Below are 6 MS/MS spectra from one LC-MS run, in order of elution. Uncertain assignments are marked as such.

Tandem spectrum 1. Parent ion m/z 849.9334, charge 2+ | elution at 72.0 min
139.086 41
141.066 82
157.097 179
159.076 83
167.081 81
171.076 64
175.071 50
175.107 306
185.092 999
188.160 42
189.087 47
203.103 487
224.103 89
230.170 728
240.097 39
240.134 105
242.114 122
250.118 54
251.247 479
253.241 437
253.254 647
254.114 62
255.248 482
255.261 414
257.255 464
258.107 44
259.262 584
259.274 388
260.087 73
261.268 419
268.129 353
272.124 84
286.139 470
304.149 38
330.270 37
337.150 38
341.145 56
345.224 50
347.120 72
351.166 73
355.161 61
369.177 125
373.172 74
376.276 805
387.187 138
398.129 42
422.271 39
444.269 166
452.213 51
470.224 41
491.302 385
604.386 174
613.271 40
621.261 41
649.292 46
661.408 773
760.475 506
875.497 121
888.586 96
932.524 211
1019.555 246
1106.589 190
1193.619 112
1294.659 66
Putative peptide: TTTTTSSSGDVGLDK(+229.16) 0.99
Chemical formula: C66[13C]4H120N17[15N]O30
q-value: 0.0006
Peak labels: internal VG = 157.097; internal TS-H2O = 171.076; internal SS = 175.071; a2 = 175.107; b2-H2O = 185.092; internal TS = 189.087; b2 = 203.103; cleaved tag = 230.170; internal SGD = 260.087; internal GDV = 272.124; b3-H2O = 286.139; b3 = 304.149; internal SSGD = 347.120; y1 = 376.276; b4-H2O = 387.187; y2 = 491.302; y3 = 604.386; y4 = 661.408; y5 = 760.475; y6 = 875.497; y7 = 932.524; y8 = 1019.555; y9 = 1106.589; y10 = 1193.619; y11 = 1294.659

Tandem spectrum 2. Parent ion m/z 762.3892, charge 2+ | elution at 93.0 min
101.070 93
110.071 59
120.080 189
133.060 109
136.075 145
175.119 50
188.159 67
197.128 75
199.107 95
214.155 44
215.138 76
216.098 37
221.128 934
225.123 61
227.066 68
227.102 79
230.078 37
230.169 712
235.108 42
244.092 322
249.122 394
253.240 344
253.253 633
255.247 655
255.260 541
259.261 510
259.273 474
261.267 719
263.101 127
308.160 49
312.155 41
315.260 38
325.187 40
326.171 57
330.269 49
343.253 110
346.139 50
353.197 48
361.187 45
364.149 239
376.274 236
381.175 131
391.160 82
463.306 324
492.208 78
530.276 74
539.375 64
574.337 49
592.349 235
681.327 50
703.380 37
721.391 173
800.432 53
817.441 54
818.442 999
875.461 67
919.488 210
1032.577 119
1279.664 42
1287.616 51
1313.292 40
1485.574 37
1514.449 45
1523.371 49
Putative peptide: TFDQLTPEESK(+229.16) 0.99
Chemical formula: C64[13C]4H107N14[15N]O24
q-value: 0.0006
Peak labels: Q immonium = 101.070; F immonium = 120.080; a2 = 221.128; cleaved tag = 230.169; b2 = 249.122; b3-H2O = 346.139; b3 = 364.149; y1 = 376.274; internal FDQ = 391.160; y2 = 463.306; b4 = 492.208; y3-H2O = 574.337; y3 = 592.349; y4-H2O = 703.380; y4 = 721.391; y5-H2O = 800.432; y5 = 818.442; y6 = 919.488; y7 = 1032.577

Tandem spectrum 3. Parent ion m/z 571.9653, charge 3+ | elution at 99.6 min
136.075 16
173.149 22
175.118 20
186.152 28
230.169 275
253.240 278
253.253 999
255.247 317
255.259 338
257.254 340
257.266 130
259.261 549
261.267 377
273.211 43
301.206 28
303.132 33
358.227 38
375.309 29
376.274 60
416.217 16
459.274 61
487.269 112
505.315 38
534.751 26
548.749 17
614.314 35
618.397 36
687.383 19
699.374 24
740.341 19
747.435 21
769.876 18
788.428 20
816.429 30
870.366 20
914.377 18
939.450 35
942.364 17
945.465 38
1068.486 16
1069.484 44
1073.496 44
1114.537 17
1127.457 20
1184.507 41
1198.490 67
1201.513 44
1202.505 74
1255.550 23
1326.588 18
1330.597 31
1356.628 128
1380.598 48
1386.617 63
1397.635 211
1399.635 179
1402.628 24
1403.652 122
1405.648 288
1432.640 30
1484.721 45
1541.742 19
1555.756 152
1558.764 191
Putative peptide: (+229.16)-AGELSEEEIEK(+229.16), carrying a sodium ion in place of a proton (+21.982 Da) at an undetermined site 0.40
Peak labels: cleaved tag = 230.169; a1 = 273.211; b1 = 301.206; b2 = 358.227; y1 = 376.274; a3 = 459.274; b3 = 487.269; y2 = 505.315; y8²⁺ = 614.314; y3 = 618.397; b5 = 687.383; a6 = 788.428; b6 = 816.429; b7 = 945.465; y7 = 1114.537

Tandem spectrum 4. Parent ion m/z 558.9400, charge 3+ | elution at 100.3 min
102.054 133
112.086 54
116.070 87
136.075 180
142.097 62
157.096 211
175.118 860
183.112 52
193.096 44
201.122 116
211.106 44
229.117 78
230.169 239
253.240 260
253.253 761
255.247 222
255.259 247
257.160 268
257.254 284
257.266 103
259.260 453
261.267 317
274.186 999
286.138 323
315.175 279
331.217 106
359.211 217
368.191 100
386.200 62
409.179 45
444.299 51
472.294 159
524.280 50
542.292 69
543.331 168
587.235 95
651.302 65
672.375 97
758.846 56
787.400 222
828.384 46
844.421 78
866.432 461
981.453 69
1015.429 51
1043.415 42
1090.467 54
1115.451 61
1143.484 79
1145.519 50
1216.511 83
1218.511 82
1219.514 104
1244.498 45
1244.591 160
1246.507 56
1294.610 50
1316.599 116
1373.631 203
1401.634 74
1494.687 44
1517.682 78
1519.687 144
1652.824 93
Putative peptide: unknown

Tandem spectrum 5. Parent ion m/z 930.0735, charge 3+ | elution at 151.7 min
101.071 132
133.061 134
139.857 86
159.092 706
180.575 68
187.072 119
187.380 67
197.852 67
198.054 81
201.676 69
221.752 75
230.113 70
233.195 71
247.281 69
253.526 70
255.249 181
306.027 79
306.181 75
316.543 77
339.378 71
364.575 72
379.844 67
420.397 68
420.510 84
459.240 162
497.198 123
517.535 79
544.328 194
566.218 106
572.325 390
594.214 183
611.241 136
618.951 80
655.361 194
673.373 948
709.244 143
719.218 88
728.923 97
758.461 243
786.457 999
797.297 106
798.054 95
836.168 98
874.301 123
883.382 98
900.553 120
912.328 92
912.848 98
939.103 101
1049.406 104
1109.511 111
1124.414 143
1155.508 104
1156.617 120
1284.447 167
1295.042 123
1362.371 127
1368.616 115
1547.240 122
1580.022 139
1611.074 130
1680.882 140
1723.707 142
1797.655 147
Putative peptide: (+229.16)-DNLTLWTSDTQADADDADQQEAN plus a sodium ion in place of a proton (+21.982 Da), site not determined 0.40
Peak labels: Q immonium = 101.071; y1 = 133.061; W immonium = 159.092; y2-NH3 = 187.072; internal TQ = 230.113; b2 = 459.240; a3 = 544.328; b3 = 572.325; y5-NH3 = 594.214; y5 = 611.241; b4-H2O = 655.361; b4 = 673.373; y6-NH3 = 709.244; a5 = 758.461; b5 = 786.457; y7 = 797.297; y8 = 912.328

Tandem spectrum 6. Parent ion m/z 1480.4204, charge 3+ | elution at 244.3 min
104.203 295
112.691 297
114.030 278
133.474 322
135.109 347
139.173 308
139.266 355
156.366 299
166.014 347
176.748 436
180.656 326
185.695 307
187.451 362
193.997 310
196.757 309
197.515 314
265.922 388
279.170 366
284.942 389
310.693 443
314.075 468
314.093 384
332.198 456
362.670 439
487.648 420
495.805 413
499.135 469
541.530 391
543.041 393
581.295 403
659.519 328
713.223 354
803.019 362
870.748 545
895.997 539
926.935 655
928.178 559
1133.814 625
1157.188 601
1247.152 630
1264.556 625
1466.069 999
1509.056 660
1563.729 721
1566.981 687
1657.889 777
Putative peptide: (+229.16)-GAHVTVVPWDYPLK(+229.16)SSDYDGLFLSNGPGDPQMC(+57.02)K(+229.16) picked at isotope +1 0.50; or (+229.16)-VLDYYWQRGGNAANTSC(+57.02)VLSLLGARSEFLGTFATDK(+229.16) 0.15; or (+229.16)-GAHVTVVPWDYPLK(+229.16)SSDYDGLFLSN(+0.98)GPGDPQMC(+57.02)K(+229.16) 0.10
Peak labels for the first candidate: b8²⁺ = 495.805; y8²⁺ = 581.295

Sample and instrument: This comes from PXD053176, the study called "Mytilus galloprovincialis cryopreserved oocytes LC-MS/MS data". In terms of species, the sample is from Mytilus galloprovincialis. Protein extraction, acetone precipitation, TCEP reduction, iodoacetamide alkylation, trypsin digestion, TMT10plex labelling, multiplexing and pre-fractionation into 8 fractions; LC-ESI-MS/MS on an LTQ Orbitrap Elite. Experimental condition: material: oocytes; multiplexed conditions: seawater control, DMSO 1.5 M, ethylene glycol 1.5 M, each cryoprotectant with flash freezing or monitored slow freezing; fraction: 1. The protease here was trypsin. The instrument used was LTQ Orbitrap Elite.